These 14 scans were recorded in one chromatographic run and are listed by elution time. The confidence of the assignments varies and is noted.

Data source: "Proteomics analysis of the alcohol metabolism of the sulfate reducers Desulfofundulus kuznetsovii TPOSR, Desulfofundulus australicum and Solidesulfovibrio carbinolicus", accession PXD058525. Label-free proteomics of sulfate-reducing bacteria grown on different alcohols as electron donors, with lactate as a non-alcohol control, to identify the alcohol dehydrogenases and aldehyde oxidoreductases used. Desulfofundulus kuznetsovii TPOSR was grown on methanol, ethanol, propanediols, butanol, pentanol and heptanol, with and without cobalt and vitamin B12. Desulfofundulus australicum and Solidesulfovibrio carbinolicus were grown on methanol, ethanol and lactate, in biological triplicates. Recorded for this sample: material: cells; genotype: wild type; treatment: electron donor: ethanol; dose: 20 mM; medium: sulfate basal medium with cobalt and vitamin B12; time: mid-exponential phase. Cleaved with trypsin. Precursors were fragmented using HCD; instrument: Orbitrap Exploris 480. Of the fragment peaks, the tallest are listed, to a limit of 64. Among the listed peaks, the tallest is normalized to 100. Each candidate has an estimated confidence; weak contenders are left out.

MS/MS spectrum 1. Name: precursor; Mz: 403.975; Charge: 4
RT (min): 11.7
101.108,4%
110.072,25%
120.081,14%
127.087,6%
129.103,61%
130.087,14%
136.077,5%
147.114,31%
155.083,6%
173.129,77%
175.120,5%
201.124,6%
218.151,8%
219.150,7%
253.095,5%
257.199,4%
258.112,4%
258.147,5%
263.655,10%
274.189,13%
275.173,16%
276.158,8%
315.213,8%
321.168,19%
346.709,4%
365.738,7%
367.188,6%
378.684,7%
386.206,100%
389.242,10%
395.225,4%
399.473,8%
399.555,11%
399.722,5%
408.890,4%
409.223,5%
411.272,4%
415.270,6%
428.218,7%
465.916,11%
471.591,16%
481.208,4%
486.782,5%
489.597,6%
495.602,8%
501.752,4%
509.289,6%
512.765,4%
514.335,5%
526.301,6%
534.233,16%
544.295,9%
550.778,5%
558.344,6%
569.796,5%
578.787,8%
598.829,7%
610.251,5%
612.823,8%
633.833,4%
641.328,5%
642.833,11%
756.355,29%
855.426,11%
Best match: SLKKGPFVDDHLEK
How sure: secure
Modified residues: none | Source protein: Small ribosomal subunit protein uS19 (rpsS, A0A4P6I3I0) | Residues: 4-17 | Measured neutral mass: 1611.871 Da
What each peak is:
101.108 imm. K
110.072 imm. H
120.081 imm. F
127.087 int GP-CO
129.103 y1-H2O
130.087 y1-NH3
147.114 y1
155.083 int GP
173.129 a2
201.124 b2
253.095 int DH
257.199 int KK
258.147 y2-H2O
263.655 y4++
276.158 y2
321.168 y5++
367.188 y9+++
378.684 y6++
389.242 y3
399.473 precursor-H2O++++
399.722 precursor-NH3++++
408.890 b11+++
409.223 b11+++ isotope
411.272 int KKGP
428.218 y7++
471.591 y12+++
481.208 int DDHL
486.782 b9++
489.597 b13+++
501.752 y8++
509.289 y13+++
514.335 b5
526.301 y4
544.295 b10++
578.787 y10++
612.823 b11++
633.833 y11-H2O++
641.328 y5
642.833 y11++
756.355 y6
855.426 y7

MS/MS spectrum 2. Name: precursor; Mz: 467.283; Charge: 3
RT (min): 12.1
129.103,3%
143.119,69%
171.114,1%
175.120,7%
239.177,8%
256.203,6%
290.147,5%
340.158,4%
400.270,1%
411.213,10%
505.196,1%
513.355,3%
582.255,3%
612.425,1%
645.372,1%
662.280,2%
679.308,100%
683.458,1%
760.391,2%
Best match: KSSLTAEAVIKPR
How sure: probable
Modified residues: none | Source protein: TIGR03960 family radical SAM protein (C3Y92_12395, A0A4P6I2C5) | Residues: 597-609 | Measured neutral mass: 1398.827 Da
What each peak is:
175.120 y1
400.270 y3
513.355 y4
612.425 y5
683.458 y6

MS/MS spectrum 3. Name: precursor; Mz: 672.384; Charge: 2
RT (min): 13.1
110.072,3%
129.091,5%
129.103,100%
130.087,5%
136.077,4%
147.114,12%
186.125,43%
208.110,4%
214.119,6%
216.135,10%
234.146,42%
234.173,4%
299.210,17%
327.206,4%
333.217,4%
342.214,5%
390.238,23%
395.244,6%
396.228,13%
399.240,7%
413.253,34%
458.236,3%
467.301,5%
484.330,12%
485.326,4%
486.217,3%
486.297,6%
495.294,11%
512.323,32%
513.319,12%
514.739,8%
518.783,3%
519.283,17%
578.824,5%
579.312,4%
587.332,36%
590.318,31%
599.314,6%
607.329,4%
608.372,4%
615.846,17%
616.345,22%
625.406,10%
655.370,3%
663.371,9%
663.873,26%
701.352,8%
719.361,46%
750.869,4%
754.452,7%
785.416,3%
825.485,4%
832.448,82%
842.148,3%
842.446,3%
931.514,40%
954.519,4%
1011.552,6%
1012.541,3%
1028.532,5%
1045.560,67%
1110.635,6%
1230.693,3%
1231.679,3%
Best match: LGKNVIEAEGVSK
How sure: secure
Modified residues: none | Source protein: Energy-dependent translational throttle protein EttA (ettA, A0A4P6I299) | Residues: 324-336 | Measured neutral mass: 1342.753 Da
What each peak is:
129.103 y1-H2O
130.087 y1-NH3
147.114 y1
186.125 int GK
214.119 int NV
216.135 y2-H2O
234.146 y2
299.210 b3
327.206 int NVI
333.217 y3
342.214 int KNV
390.238 y4
395.244 b4-H2O
396.228 b4-NH3
399.240 int GKNV
413.253 b4
484.330 a5
495.294 b5-NH3
512.323 b5
519.283 y5
578.824 y11-NH3++
587.332 y11++
590.318 y6
607.329 y12-NH3++
615.846 y12++
616.345 y12++ isotope
625.406 b6
663.873 precursor-NH3++
701.352 y7-H2O
719.361 y7
754.452 b7
825.485 b8
832.448 y8
931.514 y9
1011.552 b10
1028.532 y10-NH3
1045.560 y10

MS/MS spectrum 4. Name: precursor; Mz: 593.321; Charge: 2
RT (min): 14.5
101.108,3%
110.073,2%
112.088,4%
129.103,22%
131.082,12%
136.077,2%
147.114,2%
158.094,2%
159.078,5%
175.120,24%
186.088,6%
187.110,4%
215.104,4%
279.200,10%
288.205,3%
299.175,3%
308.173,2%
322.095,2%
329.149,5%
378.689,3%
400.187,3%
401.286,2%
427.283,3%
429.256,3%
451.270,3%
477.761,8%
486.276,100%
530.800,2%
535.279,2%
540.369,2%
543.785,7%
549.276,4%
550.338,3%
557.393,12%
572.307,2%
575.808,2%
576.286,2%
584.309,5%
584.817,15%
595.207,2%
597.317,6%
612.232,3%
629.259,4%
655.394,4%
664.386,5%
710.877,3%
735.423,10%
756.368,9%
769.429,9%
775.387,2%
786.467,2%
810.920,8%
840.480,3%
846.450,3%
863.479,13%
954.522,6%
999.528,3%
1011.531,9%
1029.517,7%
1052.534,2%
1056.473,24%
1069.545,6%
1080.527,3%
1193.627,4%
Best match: VDNANDLLRR
How sure: probable
Modified residues: none | Source protein: Probable periplasmic serine endoprotease DegP-like (C3Y92_07075, A0A4P6HKI1) | Residues: 325-334 | Measured neutral mass: 1184.627 Da
What each peak is:
112.088 imm. R-NH3
158.094 y1-NH3
175.120 y1
186.088 int NA
187.110 a2
215.104 b2
329.149 b3
400.187 b4
427.283 y3-NH3
429.256 y7++
477.761 y8-NH3++
486.276 y8++
535.279 y9-NH3++
540.369 y4-NH3
543.785 y9++
557.393 y4
584.817 precursor-NH3++
612.232 b6-NH3
629.259 b6
655.394 y5-NH3
769.429 y6-NH3
786.467 y6
840.480 y7-NH3
954.522 y8-NH3
1011.531 b9
1069.545 y9-NH3

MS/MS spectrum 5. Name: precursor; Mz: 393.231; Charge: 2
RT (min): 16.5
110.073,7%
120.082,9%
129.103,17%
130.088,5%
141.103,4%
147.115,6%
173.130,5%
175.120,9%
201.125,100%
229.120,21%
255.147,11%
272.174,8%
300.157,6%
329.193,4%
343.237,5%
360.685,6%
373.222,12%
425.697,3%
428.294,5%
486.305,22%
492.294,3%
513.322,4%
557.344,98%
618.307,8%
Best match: DIALTPR
How sure: secure
Modified residues: none | Source protein: histidine kinase (C3Y92_09420, A0A4P6I0Z9) | Residues: 352-358 | Measured neutral mass: 784.447 Da
What each peak is:
175.120 y1
201.125 a2
229.120 b2
255.147 y2-NH3
272.174 y2
300.157 b3
373.222 y3
486.305 y4
557.344 y5

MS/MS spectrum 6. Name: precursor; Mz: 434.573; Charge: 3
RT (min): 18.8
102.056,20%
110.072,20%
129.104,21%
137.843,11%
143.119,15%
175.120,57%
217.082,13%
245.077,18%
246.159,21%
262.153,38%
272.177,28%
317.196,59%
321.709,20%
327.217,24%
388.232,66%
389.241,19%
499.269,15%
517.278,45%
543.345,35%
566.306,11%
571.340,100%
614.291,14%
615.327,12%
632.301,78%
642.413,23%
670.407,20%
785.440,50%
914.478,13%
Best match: GLRPFVDEAAAR
How sure: secure
Modified residues: none | Source protein: IclR family transcriptional regulator (C3Y92_17505, A0A4V0YR86) | Residues: 88-99 | Measured neutral mass: 1300.697 Da
What each peak is:
102.056 imm. E
143.119 a2
175.120 y1
217.082 int DE-CO
245.077 int DE
246.159 y2
317.196 y3
327.217 b3
388.232 y4
499.269 y5-H2O
517.278 y5
543.345 a5
566.306 y10++
571.340 b5
614.291 y6-H2O
632.301 y6
642.413 a6
670.407 b6
785.440 b7
914.478 b8

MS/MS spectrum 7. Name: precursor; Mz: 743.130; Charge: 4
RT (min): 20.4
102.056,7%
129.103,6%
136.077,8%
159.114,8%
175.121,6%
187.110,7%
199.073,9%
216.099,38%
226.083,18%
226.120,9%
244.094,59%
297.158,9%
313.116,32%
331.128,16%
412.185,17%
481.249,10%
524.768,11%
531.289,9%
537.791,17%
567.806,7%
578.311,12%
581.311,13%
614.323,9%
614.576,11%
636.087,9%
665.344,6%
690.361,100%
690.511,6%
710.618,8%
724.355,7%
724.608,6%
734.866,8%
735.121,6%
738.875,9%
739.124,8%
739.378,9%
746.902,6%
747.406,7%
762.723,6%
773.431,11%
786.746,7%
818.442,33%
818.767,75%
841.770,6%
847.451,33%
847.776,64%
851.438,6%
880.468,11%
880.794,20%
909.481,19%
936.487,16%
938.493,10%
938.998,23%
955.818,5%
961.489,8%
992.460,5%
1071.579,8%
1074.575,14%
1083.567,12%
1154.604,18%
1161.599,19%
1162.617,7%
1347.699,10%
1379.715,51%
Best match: NESVSPAGSHKPNTAIPQAFYNKAEGVR
How sure: probable
Modified residues: none | Source protein: Tryptophan synthase beta chain (trpB, A0A4P6HJQ9) | Residues: 101-128 | Measured neutral mass: 2968.491 Da
What each peak is:
102.056 imm. E
136.077 imm. Y
159.114 int SV-CO
175.121 y1
187.110 int SV
216.099 a2
226.083 b2-H2O
226.120 int PQ
244.094 b2
297.158 int PQA
313.116 b3-H2O
331.128 b3
412.185 b4-H2O
531.289 y5
578.311 int PAGSHK
690.361 y12++
738.875 precursor-NH3++++
739.124 precursor-NH3++++ isotope
739.378 precursor-NH3++++ 2nd isotope
746.902 y13++
747.406 y13++ isotope
773.431 y7
818.442 y23+++
847.451 y24+++
880.468 y25+++
909.481 y26+++
936.487 y8
938.493 y17++
1083.567 y9
1154.604 y10
1379.715 y12

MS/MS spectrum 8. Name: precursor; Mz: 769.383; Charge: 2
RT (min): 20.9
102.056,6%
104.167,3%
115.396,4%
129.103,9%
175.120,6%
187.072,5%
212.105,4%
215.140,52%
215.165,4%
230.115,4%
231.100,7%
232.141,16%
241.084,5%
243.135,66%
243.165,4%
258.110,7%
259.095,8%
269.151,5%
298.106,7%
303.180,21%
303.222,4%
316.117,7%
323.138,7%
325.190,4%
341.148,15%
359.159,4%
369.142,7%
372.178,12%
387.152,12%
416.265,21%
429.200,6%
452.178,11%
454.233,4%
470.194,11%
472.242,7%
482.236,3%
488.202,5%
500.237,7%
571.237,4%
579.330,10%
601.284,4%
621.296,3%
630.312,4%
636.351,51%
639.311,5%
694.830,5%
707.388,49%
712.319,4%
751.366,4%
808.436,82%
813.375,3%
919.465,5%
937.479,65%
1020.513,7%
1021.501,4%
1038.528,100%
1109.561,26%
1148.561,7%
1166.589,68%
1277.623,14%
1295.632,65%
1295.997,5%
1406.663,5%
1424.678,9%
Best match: IEEGATETAGYLAGR
How sure: secure
Modified residues: none | Source protein: (4Fe-4S)-binding protein (C3Y92_04250, A0A4P6HHA3) | Residues: 136-150 | Measured neutral mass: 1536.751 Da
What each peak is:
102.056 imm. E
175.120 y1
187.072 int EG
212.105 int GAT-H2O
215.140 a2
230.115 int GAT
231.100 int TE
232.141 y2
241.084 int EE-H2O
243.135 b2
258.110 int EGA
259.095 int EE
298.106 int EEG-H2O
303.180 y3
316.117 int EEG
359.159 int EGAT
372.178 b3
387.152 int EEGA
416.265 y4
429.200 b4
472.242 a5
500.237 b5
579.330 y5
601.284 b6
636.351 y6
639.311 y13-H2O++
707.388 y7
712.319 b7-H2O
808.436 y8
813.375 b8-H2O
919.465 y9-H2O
937.479 y9
1020.513 y10-H2O
1021.501 y10-NH3
1038.528 y10
1109.561 y11
1166.589 y12
1277.623 y13-H2O
1295.632 y13
1406.663 y14-H2O
1424.678 y14

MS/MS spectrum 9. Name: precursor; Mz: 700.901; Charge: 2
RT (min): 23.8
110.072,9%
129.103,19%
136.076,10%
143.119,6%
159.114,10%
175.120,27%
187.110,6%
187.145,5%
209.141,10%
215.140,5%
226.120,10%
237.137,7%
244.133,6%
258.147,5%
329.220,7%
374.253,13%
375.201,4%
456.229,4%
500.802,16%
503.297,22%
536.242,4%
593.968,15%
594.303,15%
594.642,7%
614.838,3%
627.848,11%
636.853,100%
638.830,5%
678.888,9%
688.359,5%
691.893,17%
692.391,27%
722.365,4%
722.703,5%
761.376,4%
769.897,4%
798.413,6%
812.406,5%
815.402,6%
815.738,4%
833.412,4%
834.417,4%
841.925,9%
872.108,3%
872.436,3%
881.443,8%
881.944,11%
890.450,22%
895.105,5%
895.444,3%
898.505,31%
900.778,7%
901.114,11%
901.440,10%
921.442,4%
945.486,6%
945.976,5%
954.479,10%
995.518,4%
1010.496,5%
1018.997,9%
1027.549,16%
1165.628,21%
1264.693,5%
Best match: TLADRILDEARK
How sure: probable
Modified residues: none | Source protein: Ribonuclease Y (rny, A0A4P6HP30) | Residues: 37-48 | Measured neutral mass: 1399.787 Da
What each peak is:
129.103 y1-H2O
187.145 a2
215.140 b2
374.253 y3
500.802 y8++
503.297 y4
627.848 b11++
691.893 precursor-H2O++
692.391 precursor-NH3++
898.505 b8
1027.549 b9

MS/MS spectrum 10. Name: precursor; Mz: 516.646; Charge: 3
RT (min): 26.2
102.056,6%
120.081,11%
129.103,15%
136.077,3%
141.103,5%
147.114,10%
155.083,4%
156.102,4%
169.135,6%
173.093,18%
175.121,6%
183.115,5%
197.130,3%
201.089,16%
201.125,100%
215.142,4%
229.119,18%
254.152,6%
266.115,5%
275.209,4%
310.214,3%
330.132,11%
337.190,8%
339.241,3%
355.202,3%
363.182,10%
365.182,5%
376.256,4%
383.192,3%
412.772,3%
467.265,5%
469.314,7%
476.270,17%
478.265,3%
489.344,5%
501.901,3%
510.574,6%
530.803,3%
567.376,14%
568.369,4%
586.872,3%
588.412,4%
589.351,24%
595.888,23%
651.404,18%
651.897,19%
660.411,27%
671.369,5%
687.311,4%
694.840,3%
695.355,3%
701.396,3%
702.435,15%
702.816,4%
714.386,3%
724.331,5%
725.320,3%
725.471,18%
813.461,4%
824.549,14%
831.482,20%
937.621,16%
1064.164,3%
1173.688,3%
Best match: DIEGPVLVHVLTKK
How sure: secure
Modified residues: none | Source protein: 1-deoxy-D-xylulose-5-phosphate synthase (dxs, A0A4V0YQT4) | Residues: 275-288 | Measured neutral mass: 1546.916 Da
What each peak is:
102.056 imm. E
129.103 y1-H2O
147.114 y1
155.083 int GP
169.135 int PV-CO
197.130 int PV
201.125 a2
215.142 int LT
229.119 b2
254.152 int GPV
275.209 y2
310.214 int PVL
376.256 y3
383.192 int EGPV
412.772 y7++
469.314 y8++
489.344 y4
567.376 y10++
586.872 y11-H2O++
588.412 y5
595.888 y11++
651.404 y12-H2O++
651.897 y12-NH3++
660.411 y12++
725.471 y6
824.549 y7
937.621 y8
Likely co-fragmented peptide: AEEIILGMR (2+, m/z 516.29): y1 175.121, b2 201.089, b3 330.132, y3 363.182, y4 476.270, y5 589.351, y6 702.435, y7 831.482

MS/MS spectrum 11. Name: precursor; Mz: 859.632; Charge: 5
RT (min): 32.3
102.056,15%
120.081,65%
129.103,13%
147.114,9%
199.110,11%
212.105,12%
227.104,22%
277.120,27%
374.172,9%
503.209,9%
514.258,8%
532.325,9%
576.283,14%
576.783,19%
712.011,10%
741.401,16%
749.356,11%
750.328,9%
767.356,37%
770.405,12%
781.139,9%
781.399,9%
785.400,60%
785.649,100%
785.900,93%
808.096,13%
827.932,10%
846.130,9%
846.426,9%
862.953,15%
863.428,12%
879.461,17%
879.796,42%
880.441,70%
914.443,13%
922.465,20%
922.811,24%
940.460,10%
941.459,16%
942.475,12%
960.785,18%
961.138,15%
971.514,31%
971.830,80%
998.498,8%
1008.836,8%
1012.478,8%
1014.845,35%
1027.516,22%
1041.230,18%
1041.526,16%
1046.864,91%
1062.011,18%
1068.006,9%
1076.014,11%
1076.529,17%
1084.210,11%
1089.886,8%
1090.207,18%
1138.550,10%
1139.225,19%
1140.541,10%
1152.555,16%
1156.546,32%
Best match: QVHGVDMIFEPEFETLDRPSIEAGDGMTETRPGHALAIK
How sure: probable
Modified residues: none | Source protein: Laccase domain-containing protein (C3Y92_11190, A0A4V0YQW8) | Residues: 57-95 | Measured neutral mass: 4293.124 Da
What each peak is:
102.056 imm. E
120.081 imm. F
129.103 y1-H2O
147.114 y1
374.172 int FEP
514.258 b9++
532.325 y10++
741.401 y14++
749.356 b7-H2O
750.328 b7-NH3
767.356 b7
862.953 y17++
863.428 b8-NH3
879.461 y25+++
879.796 y25+++ isotope
880.441 b8
922.465 y26+++
1027.516 b9
1046.864 y29+++
1089.886 y30+++
1138.550 b10-H2O
1156.546 b10

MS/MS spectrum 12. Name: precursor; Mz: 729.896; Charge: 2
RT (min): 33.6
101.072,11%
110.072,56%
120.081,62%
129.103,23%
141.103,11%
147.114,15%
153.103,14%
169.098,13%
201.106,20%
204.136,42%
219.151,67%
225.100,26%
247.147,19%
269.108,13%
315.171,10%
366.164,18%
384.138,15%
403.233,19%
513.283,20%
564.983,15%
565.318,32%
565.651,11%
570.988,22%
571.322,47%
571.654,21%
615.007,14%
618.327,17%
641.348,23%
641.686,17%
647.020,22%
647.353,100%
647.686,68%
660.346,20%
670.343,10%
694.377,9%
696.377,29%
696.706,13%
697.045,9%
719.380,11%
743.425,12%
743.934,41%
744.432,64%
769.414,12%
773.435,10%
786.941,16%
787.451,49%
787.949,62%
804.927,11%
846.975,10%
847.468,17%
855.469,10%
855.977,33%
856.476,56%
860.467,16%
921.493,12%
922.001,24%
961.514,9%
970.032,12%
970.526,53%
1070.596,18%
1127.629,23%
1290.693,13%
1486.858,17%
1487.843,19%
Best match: APYGPLSIFPPGSR
How sure: probable
Modified residues: none | Source protein: Ferrous iron transport protein A (C3Y92_08990, A0A4V0YQS8) | Residues: 2-15 | Measured neutral mass: 1457.777 Da
What each peak is:
120.081 imm. F
141.103 a2
169.098 b2
513.283 y5
660.346 y6
694.377 y13++
773.435 y7
860.467 y8
1070.596 y10
1127.629 y11
1290.693 y12

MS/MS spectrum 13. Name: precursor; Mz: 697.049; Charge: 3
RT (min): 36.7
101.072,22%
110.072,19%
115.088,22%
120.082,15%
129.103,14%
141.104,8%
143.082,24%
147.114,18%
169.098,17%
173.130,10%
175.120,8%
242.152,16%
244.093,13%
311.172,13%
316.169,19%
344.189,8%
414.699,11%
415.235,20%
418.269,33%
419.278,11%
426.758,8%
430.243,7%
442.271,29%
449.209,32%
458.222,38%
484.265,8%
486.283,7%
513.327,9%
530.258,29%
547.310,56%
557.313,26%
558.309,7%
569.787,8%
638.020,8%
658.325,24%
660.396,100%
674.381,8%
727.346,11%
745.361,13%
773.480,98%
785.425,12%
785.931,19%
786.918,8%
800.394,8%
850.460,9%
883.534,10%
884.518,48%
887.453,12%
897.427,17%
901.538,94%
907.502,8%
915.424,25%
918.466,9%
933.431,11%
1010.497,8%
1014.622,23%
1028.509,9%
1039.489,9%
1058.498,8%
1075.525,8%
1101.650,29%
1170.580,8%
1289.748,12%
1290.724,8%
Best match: AAPAFVDQSTSIQLLETGIK
How sure: secure
Modified residues: none | Source protein: ATP synthase subunit beta (atpD, A0A4P6I4U9) | Residues: 122-141 | Measured neutral mass: 2088.125 Da
What each peak is:
101.072 imm. Q
115.088 a2
120.082 imm. F
129.103 y1-H2O
141.104 int AP-CO
143.082 b2
147.114 y1
169.098 int AP
242.152 int IQ
244.093 int DQ
311.172 b4
316.169 int PAF
415.235 int PAFV
418.269 y4
442.271 y8-H2O++
547.310 y5
557.313 b6
658.325 int PAFVDQ
660.396 y6
773.480 y7
800.394 b8
883.534 y8-H2O
884.518 y8-NH3
901.538 y8
1014.622 y9
1058.498 b11-NH3
1075.525 b11
1101.650 y10
1170.580 b12-H2O
1289.748 y12

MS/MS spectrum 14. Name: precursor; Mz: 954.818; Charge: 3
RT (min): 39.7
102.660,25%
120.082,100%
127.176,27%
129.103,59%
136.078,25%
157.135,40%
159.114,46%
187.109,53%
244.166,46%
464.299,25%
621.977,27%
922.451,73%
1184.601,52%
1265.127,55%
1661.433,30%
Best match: SVFPIEDFNKTASLEYVSYEIGEPK
How sure: uncertain
Measured neutral mass: 2861.432 Da
What each peak is:
120.082 imm. F
129.103 y1-H2O
136.078 imm. Y
159.114 a2
187.109 b2
244.166 y2
922.451 y8
1265.127 y22++